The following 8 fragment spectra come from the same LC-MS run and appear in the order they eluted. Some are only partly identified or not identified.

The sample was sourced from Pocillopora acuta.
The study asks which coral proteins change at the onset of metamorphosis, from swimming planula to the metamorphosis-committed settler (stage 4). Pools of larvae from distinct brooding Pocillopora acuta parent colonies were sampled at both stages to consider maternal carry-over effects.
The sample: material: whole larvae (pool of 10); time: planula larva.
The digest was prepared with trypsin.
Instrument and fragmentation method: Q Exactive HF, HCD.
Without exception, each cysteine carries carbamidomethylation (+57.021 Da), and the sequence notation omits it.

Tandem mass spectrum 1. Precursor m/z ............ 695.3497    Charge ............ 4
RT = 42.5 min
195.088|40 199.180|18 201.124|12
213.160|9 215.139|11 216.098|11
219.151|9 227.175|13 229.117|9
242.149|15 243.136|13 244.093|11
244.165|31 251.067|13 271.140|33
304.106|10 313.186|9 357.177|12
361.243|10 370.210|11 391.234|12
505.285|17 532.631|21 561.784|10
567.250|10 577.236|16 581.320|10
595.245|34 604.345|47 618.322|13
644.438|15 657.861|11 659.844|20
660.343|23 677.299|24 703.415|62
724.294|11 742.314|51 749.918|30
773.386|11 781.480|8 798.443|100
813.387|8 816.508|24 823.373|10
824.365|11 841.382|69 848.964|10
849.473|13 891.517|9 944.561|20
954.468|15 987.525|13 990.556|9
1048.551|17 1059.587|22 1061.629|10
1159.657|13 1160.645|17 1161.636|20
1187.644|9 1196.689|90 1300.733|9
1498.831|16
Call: GNVVEDSSGYANNGILQDGAIVVNFPK with an M+1 precursor (medium, 70%) or GNVVEDSSGYANN[+0.9840]GILQDGAIVVNFPK (very low, 15%) or something else (very low, 15%)
Assignments for the first candidate:
195.088|40 [unknown] 199.180|18 [unknown] 201.124|12 [unknown]
213.160|9 [unknown] 215.139|11 [unknown] 216.098|11 [unknown]
219.151|9 [unknown] 227.175|13 [unknown] 229.117|9 [unknown]
242.149|15 [int(GAI)] 243.136|13 [unknown] 244.093|11 [int(DGA)]
244.165|31 [y2] 251.067|13 [unknown] 271.140|33 [b3]
304.106|10 [unknown] 313.186|9 [int(NVV)] 357.177|12 [int(LQD)]
361.243|10 [unknown] 370.210|11 [b4] 391.234|12 [y3]
505.285|17 [y4] 532.631|21 [unknown] 561.784|10 [unknown]
567.250|10 [unknown] 577.236|16 [unknown] 581.320|10 [unknown]
595.245|34 [unknown] 604.345|47 [y5] 618.322|13 [unknown]
644.438|15 [unknown] 657.861|11 [unknown] 659.844|20 [unknown]
660.343|23 [unknown] 677.299|24 [unknown] 703.415|62 [y6]
724.294|11 [unknown] 742.314|51 [unknown] 749.918|30 [unknown]
773.386|11 [unknown] 781.480|8 [unknown] 798.443|100 [unknown]
813.387|8 [unknown] 816.508|24 [y7] 823.373|10 [unknown]
824.365|11 [unknown] 841.382|69 [unknown] 848.964|10 [unknown]
849.473|13 [unknown] 891.517|9 [unknown] 944.561|20 [y9]
954.468|15 [unknown] 987.525|13 [unknown] 990.556|9 [unknown]
1048.551|17 [unknown] 1059.587|22 [y10] 1061.629|10 [unknown]
1159.657|13 [unknown] 1160.645|17 [unknown] 1161.636|20 [unknown]
1187.644|9 [y11] 1196.689|90 [unknown] 1300.733|9 [y12]
1498.831|16 [unknown]

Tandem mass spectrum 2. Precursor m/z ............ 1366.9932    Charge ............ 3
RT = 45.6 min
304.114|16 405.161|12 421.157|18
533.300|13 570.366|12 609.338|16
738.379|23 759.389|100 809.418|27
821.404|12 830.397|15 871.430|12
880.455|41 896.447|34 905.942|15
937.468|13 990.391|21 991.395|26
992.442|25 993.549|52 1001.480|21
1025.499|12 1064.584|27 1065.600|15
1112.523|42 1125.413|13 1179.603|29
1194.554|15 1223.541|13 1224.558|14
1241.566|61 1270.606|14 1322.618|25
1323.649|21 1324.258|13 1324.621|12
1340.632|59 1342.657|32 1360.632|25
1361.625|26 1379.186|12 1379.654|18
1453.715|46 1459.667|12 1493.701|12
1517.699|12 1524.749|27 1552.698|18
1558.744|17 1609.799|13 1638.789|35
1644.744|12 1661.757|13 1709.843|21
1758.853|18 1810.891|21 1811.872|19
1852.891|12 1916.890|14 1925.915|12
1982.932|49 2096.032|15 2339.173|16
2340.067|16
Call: KHETLEAAIADYSETVNELGDTANALVESEHPESEAVK with an M+2 precursor (high, 98%)
Calculated monoisotopic mass: 4095.9397 Da
Matched intensity: 72%
Assignments:
304.114|16 [unknown] 405.161|12 [unknown] 421.157|18 [unknown]
533.300|13 [y5] 570.366|12 [unknown] 609.338|16 [b5]
738.379|23 [b6] 759.389|100 [y7] 809.418|27 [b7]
821.404|12 [b15-H2O^2] 830.397|15 [b15^2] 871.430|12 [b16-NH3^2]
880.455|41 [b8] 896.447|34 [y8] 905.942|15 [y17^2]
937.468|13 [unknown] 990.391|21 [unknown] 991.395|26 [unknown]
992.442|25 [unknown] 993.549|52 [b9] 1001.480|21 [b18^2]
1025.499|12 [y9] 1064.584|27 [b10] 1065.600|15 [unknown]
1112.523|42 [y10] 1125.413|13 [unknown] 1179.603|29 [b11]
1194.554|15 [b22^2] 1223.541|13 [y11-H2O] 1224.558|14 [y11-NH3]
1241.566|61 [y11] 1270.606|14 [unknown] 1322.618|25 [b25^2]
1323.649|21 [unknown] 1324.258|13 [unknown] 1324.621|12 [unknown]
1340.632|59 [y12] 1342.657|32 [b12] 1360.632|25 [p-NH3^3]
1361.625|26 [unknown] 1379.186|12 [b26^2] 1379.654|18 [unknown]
1453.715|46 [y13] 1459.667|12 [y27^2] 1493.701|12 [unknown]
1517.699|12 [unknown] 1524.749|27 [y14] 1552.698|18 [y29^2]
1558.744|17 [b14] 1609.799|13 [unknown] 1638.789|35 [y15]
1644.744|12 [y31^2] 1661.757|13 [unknown] 1709.843|21 [y16]
1758.853|18 [b16] 1810.891|21 [y17] 1811.872|19 [unknown]
1852.891|12 [unknown] 1916.890|14 [unknown] 1925.915|12 [y18]
1982.932|49 [y19] 2096.032|15 [y20] 2339.173|16 [unknown]
2340.067|16 [unknown]

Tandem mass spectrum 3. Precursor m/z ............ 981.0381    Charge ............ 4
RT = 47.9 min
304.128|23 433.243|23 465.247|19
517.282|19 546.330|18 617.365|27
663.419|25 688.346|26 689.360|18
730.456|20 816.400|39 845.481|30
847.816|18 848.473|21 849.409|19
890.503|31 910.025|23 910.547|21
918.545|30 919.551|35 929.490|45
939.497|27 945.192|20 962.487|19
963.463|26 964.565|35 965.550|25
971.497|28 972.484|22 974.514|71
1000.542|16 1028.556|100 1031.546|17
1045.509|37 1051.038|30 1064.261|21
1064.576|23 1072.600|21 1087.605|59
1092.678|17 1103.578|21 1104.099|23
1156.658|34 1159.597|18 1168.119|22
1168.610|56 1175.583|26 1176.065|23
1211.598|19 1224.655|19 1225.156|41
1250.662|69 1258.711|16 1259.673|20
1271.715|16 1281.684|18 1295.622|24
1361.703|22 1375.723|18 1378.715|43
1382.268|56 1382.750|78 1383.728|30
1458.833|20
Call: RM[+15.9949]GLVDQLVKPLGPGLKPPAEN[+0.9840]TLQYLEDIAIQSAK with an M+1 precursor (low, 60%) or RM[+15.9949]GLVDQLVKPLGPGLKPPAENTLQYLEDIAIQSAK with an M+2 precursor (very low, 30%)
Assignments for the first candidate:
304.128|23 [unknown] 433.243|23 [y4] 465.247|19 [b8^2]
517.282|19 [unknown] 546.330|18 [y5] 617.365|27 [y6]
663.419|25 [unknown] 688.346|26 [b6] 689.360|18 [unknown]
730.456|20 [y7] 816.400|39 [b7] 845.481|30 [y8]
847.816|18 [unknown] 848.473|21 [unknown] 849.409|19 [unknown]
890.503|31 [unknown] 910.025|23 [b17^2] 910.547|21 [unknown]
918.545|30 [unknown] 919.551|35 [unknown] 929.490|45 [b8]
939.497|27 [unknown] 945.192|20 [b26^3] 962.487|19 [unknown]
963.463|26 [unknown] 964.565|35 [b9-CH4SO] 965.550|25 [unknown]
971.497|28 [unknown] 972.484|22 [unknown] 974.514|71 [y9]
1000.542|16 [unknown] 1028.556|100 [b9] 1031.546|17 [unknown]
1045.509|37 [unknown] 1051.038|30 [unknown] 1064.261|21 [unknown]
1064.576|23 [unknown] 1072.600|21 [unknown] 1087.605|59 [y10]
1092.678|17 [unknown] 1103.578|21 [unknown] 1104.099|23 [unknown]
1156.658|34 [b10] 1159.597|18 [unknown] 1168.119|22 [unknown]
1168.610|56 [unknown] 1175.583|26 [unknown] 1176.065|23 [unknown]
1211.598|19 [unknown] 1224.655|19 [unknown] 1225.156|41 [unknown]
1250.662|69 [y11] 1258.711|16 [unknown] 1259.673|20 [unknown]
1271.715|16 [b24^2] 1281.684|18 [unknown] 1295.622|24 [unknown]
1361.703|22 [y12-NH3] 1375.723|18 [unknown] 1378.715|43 [y12]
1382.268|56 [unknown] 1382.750|78 [y26^2] 1383.728|30 [unknown]
1458.833|20 [unknown]

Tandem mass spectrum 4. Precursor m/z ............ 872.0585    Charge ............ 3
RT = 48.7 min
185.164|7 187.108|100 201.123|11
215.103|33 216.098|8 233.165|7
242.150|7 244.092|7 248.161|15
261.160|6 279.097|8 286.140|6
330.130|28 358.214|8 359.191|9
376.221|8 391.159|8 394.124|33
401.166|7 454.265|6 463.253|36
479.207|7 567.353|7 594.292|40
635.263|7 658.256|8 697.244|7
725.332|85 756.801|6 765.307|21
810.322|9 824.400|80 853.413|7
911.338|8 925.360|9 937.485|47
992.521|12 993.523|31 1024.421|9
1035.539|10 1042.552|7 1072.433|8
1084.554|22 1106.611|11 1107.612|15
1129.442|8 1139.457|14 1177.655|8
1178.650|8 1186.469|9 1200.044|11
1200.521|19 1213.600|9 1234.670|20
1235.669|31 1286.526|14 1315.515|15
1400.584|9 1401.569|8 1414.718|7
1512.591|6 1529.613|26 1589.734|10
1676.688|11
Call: DVDADNSGHIDFNEFLVMMSQTK with an M+1 precursor (high, 99%)
Calculated monoisotopic mass: 2612.1523 Da
Matched intensity: 64%
Assignments:
185.164|7 [unknown] 187.108|100 [a2] 201.123|11 [unknown]
215.103|33 [b2] 216.098|8 [int(SQ)] 233.165|7 [int(FL-CO)]
242.150|7 [unknown] 244.092|7 [int(NE)] 248.161|15 [y2]
261.160|6 [int(FL)] 279.097|8 [unknown] 286.140|6 [int(VDA)]
330.130|28 [b3] 358.214|8 [unknown] 359.191|9 [y3-NH3]
376.221|8 [y3] 391.159|8 [int(FNE)] 394.124|33 [unknown]
401.166|7 [b4] 454.265|6 [unknown] 463.253|36 [y4]
479.207|7 [unknown] 567.353|7 [unknown] 594.292|40 [y5]
635.263|7 [unknown] 658.256|8 [unknown] 697.244|7 [unknown]
725.332|85 [y6] 756.801|6 [b14-NH3^2] 765.307|21 [b14^2]
810.322|9 [unknown] 824.400|80 [y7] 853.413|7 [unknown]
911.338|8 [unknown] 925.360|9 [unknown] 937.485|47 [y8]
992.521|12 [unknown] 993.523|31 [unknown] 1024.421|9 [unknown]
1035.539|10 [unknown] 1042.552|7 [unknown] 1072.433|8 [unknown]
1084.554|22 [y9] 1106.611|11 [unknown] 1107.612|15 [unknown]
1129.442|8 [unknown] 1139.457|14 [b11] 1177.655|8 [unknown]
1178.650|8 [unknown] 1186.469|9 [unknown] 1200.044|11 [y21^2]
1200.521|19 [unknown] 1213.600|9 [y10] 1234.670|20 [unknown]
1235.669|31 [unknown] 1286.526|14 [b12] 1315.515|15 [unknown]
1400.584|9 [b13] 1401.569|8 [unknown] 1414.718|7 [unknown]
1512.591|6 [b14-NH3] 1529.613|26 [b14] 1589.734|10 [y13]
1676.688|11 [b15]

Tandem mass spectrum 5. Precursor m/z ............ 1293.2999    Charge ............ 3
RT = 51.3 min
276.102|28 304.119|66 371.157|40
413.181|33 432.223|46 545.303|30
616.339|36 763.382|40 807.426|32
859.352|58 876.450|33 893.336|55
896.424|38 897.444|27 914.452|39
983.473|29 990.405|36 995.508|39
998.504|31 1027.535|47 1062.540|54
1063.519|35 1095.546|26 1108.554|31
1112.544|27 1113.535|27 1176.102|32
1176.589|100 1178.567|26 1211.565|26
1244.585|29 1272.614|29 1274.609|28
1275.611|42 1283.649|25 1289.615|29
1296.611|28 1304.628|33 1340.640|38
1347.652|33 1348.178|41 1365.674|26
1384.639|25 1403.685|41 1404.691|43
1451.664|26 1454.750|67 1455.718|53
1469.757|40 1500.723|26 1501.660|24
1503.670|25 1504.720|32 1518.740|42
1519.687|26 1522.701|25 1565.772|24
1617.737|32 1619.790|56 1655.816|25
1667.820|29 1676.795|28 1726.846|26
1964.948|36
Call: ALEEELGTALVSQLSSQDQEEVDNLNGEIM[+15.9949]ALQER with an M+3 precursor (fairly high, 85%) or something else (very low, 15%)
Calculated monoisotopic mass: 3873.8426 Da
Matched intensity: 31%
Assignments:
276.102|28 [unknown] 304.119|66 [unknown] 371.157|40 [unknown]
413.181|33 [unknown] 432.223|46 [y3] 545.303|30 [y4]
616.339|36 [y5] 763.382|40 [y6] 807.426|32 [unknown]
859.352|58 [unknown] 876.450|33 [y7] 893.336|55 [unknown]
896.424|38 [b9-H2O] 897.444|27 [unknown] 914.452|39 [b9]
983.473|29 [unknown] 990.405|36 [unknown] 995.508|39 [unknown]
998.504|31 [unknown] 1027.535|47 [b10] 1062.540|54 [y9]
1063.519|35 [unknown] 1095.546|26 [unknown] 1108.554|31 [unknown]
1112.544|27 [unknown] 1113.535|27 [unknown] 1176.102|32 [unknown]
1176.589|100 [y10] 1178.567|26 [unknown] 1211.565|26 [unknown]
1244.585|29 [unknown] 1272.614|29 [y11-NH3] 1274.609|28 [unknown]
1275.611|42 [unknown] 1283.649|25 [unknown] 1289.615|29 [unknown]
1296.611|28 [unknown] 1304.628|33 [unknown] 1340.640|38 [unknown]
1347.652|33 [unknown] 1348.178|41 [unknown] 1365.674|26 [unknown]
1384.639|25 [unknown] 1403.685|41 [y12] 1404.691|43 [y12 13C]
1451.664|26 [unknown] 1454.750|67 [b14] 1455.718|53 [unknown]
1469.757|40 [unknown] 1500.723|26 [y13-H2O] 1501.660|24 [unknown]
1503.670|25 [unknown] 1504.720|32 [unknown] 1518.740|42 [y13]
1519.687|26 [unknown] 1522.701|25 [unknown] 1565.772|24 [unknown]
1617.737|32 [unknown] 1619.790|56 [unknown] 1655.816|25 [unknown]
1667.820|29 [unknown] 1676.795|28 [unknown] 1726.846|26 [unknown]
1964.948|36 [unknown]

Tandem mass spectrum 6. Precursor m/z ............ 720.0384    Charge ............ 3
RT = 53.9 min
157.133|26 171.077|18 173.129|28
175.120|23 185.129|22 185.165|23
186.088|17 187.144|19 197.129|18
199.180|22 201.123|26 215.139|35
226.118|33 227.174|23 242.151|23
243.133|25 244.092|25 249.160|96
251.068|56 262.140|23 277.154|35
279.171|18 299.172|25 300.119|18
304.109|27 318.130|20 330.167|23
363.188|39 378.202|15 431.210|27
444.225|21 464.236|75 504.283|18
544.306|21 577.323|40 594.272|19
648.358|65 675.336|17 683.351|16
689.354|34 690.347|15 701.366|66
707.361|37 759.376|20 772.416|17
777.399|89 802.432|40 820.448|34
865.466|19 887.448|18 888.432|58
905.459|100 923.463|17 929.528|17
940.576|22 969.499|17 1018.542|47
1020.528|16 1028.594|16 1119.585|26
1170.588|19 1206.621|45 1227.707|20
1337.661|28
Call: LYTSQ[+0.9840]LLMSTLQEALTTDK with an M+1 precursor (fairly high, 90%)
Calculated monoisotopic mass: 2156.0923 Da
Matched intensity: 66%
Assignments:
157.133|26 [int(AL-CO)] 171.077|18 [unknown] 173.129|28 [unknown]
175.120|23 [unknown] 185.129|22 [int(AL)] 185.165|23 [unknown]
186.088|17 [unknown] 187.144|19 [int(TL-CO)] 197.129|18 [int(TL-H2O)]
199.180|22 [int(LL-CO)] 201.123|26 [unknown] 215.139|35 [int(TL)]
226.118|33 [unknown] 227.174|23 [int(LL)] 242.151|23 [int(LQ)]
243.133|25 [int(Q[+0.9840]L)] 244.092|25 [unknown] 249.160|96 [a2]
251.068|56 [unknown] 262.140|23 [y2] 277.154|35 [b2]
279.171|18 [unknown] 299.172|25 [unknown] 300.119|18 [int(TSQ[+0.9840]-H2O)]
304.109|27 [unknown] 318.130|20 [int(TSQ[+0.9840])] 330.167|23 [int(SQ[+0.9840]L)]
363.188|39 [y3] 378.202|15 [b3] 431.210|27 [int(TSQ[+0.9840]L)]
444.225|21 [y8-H2O^2] 464.236|75 [y4] 504.283|18 [unknown]
544.306|21 [unknown] 577.323|40 [y5] 594.272|19 [b5]
648.358|65 [y6] 675.336|17 [unknown] 683.351|16 [unknown]
689.354|34 [b6-H2O] 690.347|15 [unknown] 701.366|66 [unknown]
707.361|37 [b6] 759.376|20 [unknown] 772.416|17 [unknown]
777.399|89 [y7] 802.432|40 [b7-H2O] 820.448|34 [b7]
865.466|19 [unknown] 887.448|18 [y8-H2O] 888.432|58 [y8-NH3]
905.459|100 [y8] 923.463|17 [unknown] 929.528|17 [unknown]
940.576|22 [unknown] 969.499|17 [unknown] 1018.542|47 [y9]
1020.528|16 [unknown] 1028.594|16 [unknown] 1119.585|26 [y10]
1170.588|19 [unknown] 1206.621|45 [y11] 1227.707|20 [unknown]
1337.661|28 [y12]

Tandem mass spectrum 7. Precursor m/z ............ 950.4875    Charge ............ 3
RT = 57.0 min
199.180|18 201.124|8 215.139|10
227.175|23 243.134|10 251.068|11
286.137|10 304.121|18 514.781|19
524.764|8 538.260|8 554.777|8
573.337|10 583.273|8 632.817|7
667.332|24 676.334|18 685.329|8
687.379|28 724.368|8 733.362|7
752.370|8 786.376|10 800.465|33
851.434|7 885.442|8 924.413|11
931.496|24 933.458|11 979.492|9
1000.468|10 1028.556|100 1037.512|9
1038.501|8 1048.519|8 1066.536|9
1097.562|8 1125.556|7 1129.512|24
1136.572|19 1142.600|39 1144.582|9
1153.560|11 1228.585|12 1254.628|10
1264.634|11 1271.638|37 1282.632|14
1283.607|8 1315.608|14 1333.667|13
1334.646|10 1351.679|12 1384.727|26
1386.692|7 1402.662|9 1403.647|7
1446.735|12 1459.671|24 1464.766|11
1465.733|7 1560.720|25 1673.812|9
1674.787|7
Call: LGDPAEFGHLVQSIIENPMLNGEVIR with an M+1 precursor (high, 99%)
Calculated monoisotopic mass: 2847.4589 Da
Matched intensity: 62%
Assignments:
199.180|18 [int(II-CO)] 201.124|8 [int(SI)] 215.139|10 [int(IE-CO)]
227.175|23 [int(II)] 243.134|10 [int(IE)] 251.068|11 [unknown]
286.137|10 [b3] 304.121|18 [unknown] 514.781|19 [y9^2]
524.764|8 [unknown] 538.260|8 [unknown] 554.777|8 [unknown]
573.337|10 [y5] 583.273|8 [b6] 632.817|7 [b12^2]
667.332|24 [b13-H2O^2] 676.334|18 [b13^2] 685.329|8 [unknown]
687.379|28 [y6] 724.368|8 [b14-NH3^2] 733.362|7 [unknown]
752.370|8 [unknown] 786.376|10 [unknown] 800.465|33 [y7]
851.434|7 [unknown] 885.442|8 [unknown] 924.413|11 [b9]
931.496|24 [y8] 933.458|11 [unknown] 979.492|9 [unknown]
1000.468|10 [unknown] 1028.556|100 [y9] 1037.512|9 [b10]
1038.501|8 [unknown] 1048.519|8 [unknown] 1066.536|9 [unknown]
1097.562|8 [unknown] 1125.556|7 [y10-NH3] 1129.512|24 [unknown]
1136.572|19 [b11] 1142.600|39 [y10] 1144.582|9 [unknown]
1153.560|11 [unknown] 1228.585|12 [unknown] 1254.628|10 [y11-NH3]
1264.634|11 [b12] 1271.638|37 [y11] 1282.632|14 [unknown]
1283.607|8 [unknown] 1315.608|14 [unknown] 1333.667|13 [b13-H2O]
1334.646|10 [b13-NH3] 1351.679|12 [b13] 1384.727|26 [y12]
1386.692|7 [unknown] 1402.662|9 [unknown] 1403.647|7 [unknown]
1446.735|12 [b14-H2O] 1459.671|24 [unknown] 1464.766|11 [b14]
1465.733|7 [unknown] 1560.720|25 [unknown] 1673.812|9 [unknown]
1674.787|7 [unknown]

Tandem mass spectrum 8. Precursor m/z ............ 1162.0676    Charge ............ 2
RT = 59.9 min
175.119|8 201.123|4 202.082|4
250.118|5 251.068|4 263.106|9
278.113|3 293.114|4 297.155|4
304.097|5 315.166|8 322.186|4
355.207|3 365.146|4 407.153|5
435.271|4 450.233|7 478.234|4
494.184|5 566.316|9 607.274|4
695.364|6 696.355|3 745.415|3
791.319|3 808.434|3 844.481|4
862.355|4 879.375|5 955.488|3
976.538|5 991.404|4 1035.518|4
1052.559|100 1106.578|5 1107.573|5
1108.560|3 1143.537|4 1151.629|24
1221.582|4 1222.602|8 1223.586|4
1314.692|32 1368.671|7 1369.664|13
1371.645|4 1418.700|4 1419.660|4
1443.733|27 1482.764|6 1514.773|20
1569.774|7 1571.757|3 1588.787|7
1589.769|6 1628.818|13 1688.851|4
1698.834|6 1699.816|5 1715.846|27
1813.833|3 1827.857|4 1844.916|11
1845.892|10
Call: LSNYESNAEYVPFLEMLFR with an M+1 precursor (high, 99%)
Calculated monoisotopic mass: 2321.1038 Da
Matched intensity: 67%
Assignments:
175.119|8 [y1] 201.123|4 [b2] 202.082|4 [int(SN)]
250.118|5 [int(NY-CO)] 251.068|4 [unknown] 263.106|9 [unknown]
278.113|3 [int(NY)] 293.114|4 [int(YE)] 297.155|4 [b3-H2O]
304.097|5 [unknown] 315.166|8 [b3] 322.186|4 [y2]
355.207|3 [unknown] 365.146|4 [int(SNY)] 407.153|5 [int(NYE)]
435.271|4 [y3] 450.233|7 [a4] 478.234|4 [b4]
494.184|5 [unknown] 566.316|9 [y4] 607.274|4 [b5]
695.364|6 [y5] 696.355|3 [unknown] 745.415|3 [unknown]
791.319|3 [b7-NH3] 808.434|3 [y6] 844.481|4 [unknown]
862.355|4 [b8-NH3] 879.375|5 [b8] 955.488|3 [unknown]
976.538|5 [unknown] 991.404|4 [b9-NH3] 1035.518|4 [unknown]
1052.559|100 [y8] 1106.578|5 [unknown] 1107.573|5 [unknown]
1108.560|3 [unknown] 1143.537|4 [unknown] 1151.629|24 [y9]
1221.582|4 [unknown] 1222.602|8 [unknown] 1223.586|4 [unknown]
1314.692|32 [y10] 1368.671|7 [unknown] 1369.664|13 [unknown]
1371.645|4 [unknown] 1418.700|4 [unknown] 1419.660|4 [unknown]
1443.733|27 [y11] 1482.764|6 [unknown] 1514.773|20 [y12]
1569.774|7 [unknown] 1571.757|3 [unknown] 1588.787|7 [unknown]
1589.769|6 [unknown] 1628.818|13 [y13] 1688.851|4 [unknown]
1698.834|6 [y14-NH3] 1699.816|5 [unknown] 1715.846|27 [y14]
1813.833|3 [unknown] 1827.857|4 [y15-NH3] 1844.916|11 [unknown]
1845.892|10 [unknown]